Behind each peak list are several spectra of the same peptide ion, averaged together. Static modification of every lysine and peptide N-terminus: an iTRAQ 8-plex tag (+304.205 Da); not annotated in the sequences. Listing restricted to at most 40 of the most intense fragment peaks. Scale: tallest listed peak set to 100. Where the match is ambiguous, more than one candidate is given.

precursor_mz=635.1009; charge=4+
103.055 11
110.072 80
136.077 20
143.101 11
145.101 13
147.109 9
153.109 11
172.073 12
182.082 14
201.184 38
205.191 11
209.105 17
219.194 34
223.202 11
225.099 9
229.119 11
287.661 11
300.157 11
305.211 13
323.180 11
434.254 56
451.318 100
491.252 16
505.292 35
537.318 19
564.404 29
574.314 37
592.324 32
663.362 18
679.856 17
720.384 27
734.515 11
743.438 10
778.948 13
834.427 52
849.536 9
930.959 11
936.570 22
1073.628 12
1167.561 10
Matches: {"EASAGNFADLLAHSDGLIK": "99%"}
PTMs: only the fixed ones; Chemical formula: C98[13C]14H181N29[15N]2O35; Intensity explained: 73%; Bond coverage: 16 of 18; From protein: Glutaredoxin 2 (grxB, P0AC59); Stretches of unproven order: L10-A12
Peaks accounted for: {"451.318": "y(1)", "564.404": "y(2)", "734.515": "y(4)", "849.536": "y(5)", "936.570": "y(6)", "1073.628": "y(7)", "537.318": "y(7) 2+", "743.438": "y(11) 2+", "778.948": "y(12) 2+", "434.254": "b(1)", "505.292": "b(2)", "592.324": "b(3)", "663.362": "b(4)", "720.384": "b(5)", "834.427": "b(6)", "1167.561": "b(9)", "930.959": "b(16) 2+", "574.314": "b(3)-H2O", "172.073": "int. GN", "209.105": "int. AH", "225.099": "int. HS", "229.119": "int. DL", "300.157": "int. ADL", "110.072": "H immonium", "305.211": "cleaved tag"}

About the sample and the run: Organism(s): Escherichia coli. For these spectra the fragmentation method was HCD.